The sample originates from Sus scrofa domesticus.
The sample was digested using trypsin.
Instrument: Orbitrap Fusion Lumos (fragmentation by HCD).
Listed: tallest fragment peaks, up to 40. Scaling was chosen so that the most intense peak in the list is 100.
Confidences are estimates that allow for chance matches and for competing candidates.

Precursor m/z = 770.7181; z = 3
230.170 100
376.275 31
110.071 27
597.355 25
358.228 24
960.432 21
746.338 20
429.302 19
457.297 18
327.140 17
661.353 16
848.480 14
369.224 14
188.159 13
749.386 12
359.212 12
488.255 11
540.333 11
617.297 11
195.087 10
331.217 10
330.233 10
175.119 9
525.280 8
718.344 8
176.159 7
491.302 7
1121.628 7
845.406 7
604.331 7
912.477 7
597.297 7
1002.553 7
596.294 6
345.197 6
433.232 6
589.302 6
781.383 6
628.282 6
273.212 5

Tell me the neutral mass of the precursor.
By the relation M = (m/z − 1.00728) × 3, M is 2309.132 Da.

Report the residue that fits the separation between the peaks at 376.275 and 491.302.
Delta = 115.027; match: aspartate (D) (residue mass 115.027).

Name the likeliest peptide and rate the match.
(tmt)-EEEEVDK(tmt)EDEEDK(tmt) (prob. 0.99)

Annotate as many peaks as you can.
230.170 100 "whole tag"
376.275 31 "y1+"
110.071 27 "?"
597.355 25 "?"
358.228 24 "?"
960.432 21 "b6+"
746.338 20 "b4+"
429.302 19 "?"
457.297 18 "?"
327.140 17 "?"
661.353 16 "?"
848.480 14 "?"
369.224 14 "?"
188.159 13 "?"
749.386 12 "y4+"
359.212 12 "b1+"
488.255 11 "b2+"
540.333 11 "?"
617.297 11 "b3+"
195.087 10 "?"
331.217 10 "a1+"
330.233 10 "?"
175.119 9 "?"
525.280 8 "?"
718.344 8 "a4+"
176.159 7 "?"
491.302 7 "y2+"
1121.628 7 "?"
845.406 7 "b5+"
604.331 7 "?"
912.477 7 "?"
597.297 7 "?"
1002.553 7 "?"
596.294 6 "?"
345.197 6 "?"
433.232 6 "?"
589.302 6 "a3+"
781.383 6 "b9++"
628.282 6 "?"
273.212 5 "?"

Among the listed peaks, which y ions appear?
y1, y2 and y4.

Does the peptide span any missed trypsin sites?
The chain stayed uncut after K7, which makes 1.